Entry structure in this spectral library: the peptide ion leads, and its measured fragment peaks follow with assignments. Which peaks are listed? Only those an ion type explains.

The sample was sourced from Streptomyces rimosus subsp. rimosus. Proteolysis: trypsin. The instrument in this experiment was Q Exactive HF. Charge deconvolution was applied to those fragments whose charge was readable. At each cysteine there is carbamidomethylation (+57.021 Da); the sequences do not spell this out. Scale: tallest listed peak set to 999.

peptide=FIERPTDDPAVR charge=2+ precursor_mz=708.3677
102.056: 19 "imm E"
120.081: 18 "imm F"
158.093: 21 "y1-NH3"
175.119: 121 "y1"
233.165: 45 "a2"
257.161: 28 "y2-NH3"
261.158: 28 "b2"
425.253: 36 "y4-NH3"
442.278: 733 "y4"
513.770: 16 "y9++"
529.276: 17 "b4-NH3"
546.306: 47 "b4"
557.305: 56 "y5"
859.432: 114 "b7"
870.435: 66 "y8"
974.459: 644 "b8"
1142.555: 27 "b10"
1415.730: 999 "p"
Posterior probability: 0.99